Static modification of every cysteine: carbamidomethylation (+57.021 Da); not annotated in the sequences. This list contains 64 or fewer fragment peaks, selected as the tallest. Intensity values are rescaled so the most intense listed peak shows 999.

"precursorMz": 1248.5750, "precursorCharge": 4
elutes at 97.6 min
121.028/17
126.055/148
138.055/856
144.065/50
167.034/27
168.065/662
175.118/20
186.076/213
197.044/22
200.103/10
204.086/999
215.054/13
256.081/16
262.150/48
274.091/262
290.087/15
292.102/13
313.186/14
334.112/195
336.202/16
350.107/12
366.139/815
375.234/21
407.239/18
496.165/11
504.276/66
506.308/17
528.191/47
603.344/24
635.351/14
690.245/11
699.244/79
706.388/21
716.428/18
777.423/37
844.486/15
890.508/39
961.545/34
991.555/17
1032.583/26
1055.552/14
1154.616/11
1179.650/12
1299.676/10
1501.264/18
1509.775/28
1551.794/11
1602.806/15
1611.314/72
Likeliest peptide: VVHAVEAALAAFNAQNNGSYFQLVEISR plus an N-glycan near 1972 Da; its composition is open, taking the precursor as the M+1 isotope peak (strong, 90%)
Precursor neutral mass: 4990.271 Da
What each peak is:
oxonium HexNAc fragment 138.055
oxonium HexNAc fragment 144.065
oxonium HexNAc-2H2O 168.065
y1 175.118
oxonium HexNAc-H2O 186.076
int. AQ 200.103
oxonium HexNAc 204.086
y2 262.150
b3 336.202
oxonium HexHexNAc 366.139
y3 375.234
b4 407.239
y4 504.276
b5 506.308
oxonium Hex2HexNAc 528.191
y5 603.344
b6 635.351
b7 706.388
y6 716.428
b8 777.423
y7 844.486
b9 890.508
b10 961.545
y8 991.555
b11 1032.583
y9 1154.616
b12 1179.650
Y0++ 1509.775
Y1++ 1611.314

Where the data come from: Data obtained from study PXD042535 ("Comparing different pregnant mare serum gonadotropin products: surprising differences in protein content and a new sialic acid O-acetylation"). This sample is of Equus caballus origin. Conditions of this sample: material: pregnant mare serum gonadotropin product; product: company D. Proteins were subjected to digestion with trypsin. Data acquired on Q Exactive.